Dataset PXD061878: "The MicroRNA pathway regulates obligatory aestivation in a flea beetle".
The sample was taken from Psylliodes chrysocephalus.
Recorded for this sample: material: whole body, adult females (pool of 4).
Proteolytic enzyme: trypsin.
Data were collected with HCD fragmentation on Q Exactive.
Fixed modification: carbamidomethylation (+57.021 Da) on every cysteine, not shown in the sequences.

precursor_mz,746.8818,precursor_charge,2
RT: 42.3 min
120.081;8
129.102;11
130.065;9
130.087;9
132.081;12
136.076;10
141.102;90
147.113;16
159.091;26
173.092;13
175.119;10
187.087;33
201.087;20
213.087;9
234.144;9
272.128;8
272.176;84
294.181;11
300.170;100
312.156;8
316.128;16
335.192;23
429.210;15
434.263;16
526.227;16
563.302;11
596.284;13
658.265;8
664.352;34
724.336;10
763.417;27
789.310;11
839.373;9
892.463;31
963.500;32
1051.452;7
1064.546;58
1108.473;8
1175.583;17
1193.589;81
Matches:
#1 LWETAEVTEVTSK, almost certain
Elemental formula: C66H105N15O24
Bond coverage: 11 of 12
From protein: Titin (PSYICH_LOCUS13790, A0A9P0D7V0)
Protein's organism: Psylliodes chrysocephalus
Residues the ladder does not order: L1-W2
Fragment assignments: 147.113 -> y1 +K, 234.144 -> y2 +S, 335.192 -> y3 +T, 434.263 -> y4 +V, 563.302 -> y5 +E, 664.352 -> y6 +T, 763.417 -> y7 +V, 892.463 -> y8 +E, 963.500 -> y9 +A, 1064.546 -> y10 +T, 1193.589 -> y11 +E, 300.170 -> b2 +LW, 429.210 -> b3 +E, 129.102 -> y1-H2O, 130.087 -> y1-NH3, 1175.583 -> y11-H2O, 272.176 -> a2, 173.092 -> internal-TA, 201.087 -> internal-AE, 316.128 -> internal-WE, 159.091 -> imm W